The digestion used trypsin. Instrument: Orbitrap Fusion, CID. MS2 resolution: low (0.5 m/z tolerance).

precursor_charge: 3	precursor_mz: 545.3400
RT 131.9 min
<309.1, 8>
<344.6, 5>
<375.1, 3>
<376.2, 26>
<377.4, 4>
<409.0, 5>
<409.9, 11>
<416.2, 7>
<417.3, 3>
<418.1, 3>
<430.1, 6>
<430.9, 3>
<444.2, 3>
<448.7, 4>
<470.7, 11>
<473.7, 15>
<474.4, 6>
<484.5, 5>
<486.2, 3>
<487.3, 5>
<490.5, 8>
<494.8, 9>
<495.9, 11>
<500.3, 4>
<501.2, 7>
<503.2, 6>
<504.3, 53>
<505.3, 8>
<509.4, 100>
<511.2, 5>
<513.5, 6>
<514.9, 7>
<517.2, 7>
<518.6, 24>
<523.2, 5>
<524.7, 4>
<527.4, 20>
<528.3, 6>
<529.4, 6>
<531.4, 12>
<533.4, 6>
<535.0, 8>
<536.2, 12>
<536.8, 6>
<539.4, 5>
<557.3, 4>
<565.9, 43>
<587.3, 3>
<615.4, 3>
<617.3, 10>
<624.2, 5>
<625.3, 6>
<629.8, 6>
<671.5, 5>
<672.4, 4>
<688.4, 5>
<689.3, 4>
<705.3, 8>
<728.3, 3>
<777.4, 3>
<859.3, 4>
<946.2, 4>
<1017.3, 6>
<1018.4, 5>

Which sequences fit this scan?
1) (tmt)-FISQLQALQK(tmt) | confident

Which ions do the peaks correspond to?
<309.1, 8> [?]
<344.6, 5> [?]
<375.1, 3> [?]
<376.2, 26> [y1]
<377.4, 4> [y1 iso1]
<409.0, 5> [?]
<409.9, 11> [b5^2]
<416.2, 7> [?]
<417.3, 3> [?]
<418.1, 3> [?]
<430.1, 6> [?]
<430.9, 3> [?]
<444.2, 3> [?]
<448.7, 4> [?]
<470.7, 11> [?]
<473.7, 15> [b6^2]
<474.4, 6> [?]
<484.5, 5> [?]
<486.2, 3> [?]
<487.3, 5> [?]
<490.5, 8> [?]
<494.8, 9> [?]
<495.9, 11> [?]
<500.3, 4> [?]
<501.2, 7> [?]
<503.2, 6> [?]
<504.3, 53> [y2]
<505.3, 8> [y2 iso1]
<509.4, 100> [b7^2]
<511.2, 5> [?]
<513.5, 6> [?]
<514.9, 7> [?]
<517.2, 7> [?]
<518.6, 24> [?]
<523.2, 5> [?]
<524.7, 4> [?]
<527.4, 20> [?]
<528.3, 6> [?]
<529.4, 6> [?]
<531.4, 12> [?]
<533.4, 6> [?]
<535.0, 8> [?]
<536.2, 12> [?]
<536.8, 6> [?]
<539.4, 5> [?]
<557.3, 4> [?]
<565.9, 43> [b8^2]
<587.3, 3> [?]
<615.4, 3> [?]
<617.3, 10> [y3]
<624.2, 5> [?]
<625.3, 6> [?]
<629.8, 6> [?]
<671.5, 5> [?]
<672.4, 4> [?]
<688.4, 5> [?]
<689.3, 4> [?]
<705.3, 8> [b4]
<728.3, 3> [?]
<777.4, 3> [?]
<859.3, 4> [?]
<946.2, 4> [?]
<1017.3, 6> [?]
<1018.4, 5> [?]